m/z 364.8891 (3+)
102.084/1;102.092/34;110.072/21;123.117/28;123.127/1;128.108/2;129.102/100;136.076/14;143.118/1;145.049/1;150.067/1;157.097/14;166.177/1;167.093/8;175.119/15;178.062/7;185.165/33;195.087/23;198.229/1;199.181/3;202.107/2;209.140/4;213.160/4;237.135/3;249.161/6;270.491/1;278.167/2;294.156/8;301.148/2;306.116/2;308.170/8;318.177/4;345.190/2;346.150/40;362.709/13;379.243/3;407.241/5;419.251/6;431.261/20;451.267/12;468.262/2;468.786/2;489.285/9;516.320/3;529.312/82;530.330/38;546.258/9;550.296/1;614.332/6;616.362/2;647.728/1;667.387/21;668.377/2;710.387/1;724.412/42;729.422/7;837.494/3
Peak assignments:
110.072,H immonium
129.102,a2
157.097,b2
167.093,internal GH-CO
175.119,y1
185.165,internal VI-CO
195.087,internal GH
209.140,internal HV-CO
213.160,internal VI
237.135,internal HV
294.156,internal GHV
301.148,y2-NH3
308.170,internal IGH
318.177,y2
362.709,y6++
379.243,b8-H2O++
407.241,internal VIGH
419.251,y7++
431.261,y3
468.786,y8++
530.330,y4
667.387,y5
724.412,y6
837.494,y7
Candidate sequences: {"GVVIGHVLE[Methyl]R": "90%"}
PTMs: methylation on E9
Chemical formula: C49H85N15O13
Calculated monoisotopic mass: 1091.6451 Da
Bonds covered: 8 of 9
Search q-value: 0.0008
Neutral mass: 1091.645 Da

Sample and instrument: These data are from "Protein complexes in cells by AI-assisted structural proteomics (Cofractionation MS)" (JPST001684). Sample organism: Bacillus subtilis subsp. subtilis str. 168. The sample: strain: 168. Peptides were generated by digestion with trypsin. The mass spectrometer was Q Exactive.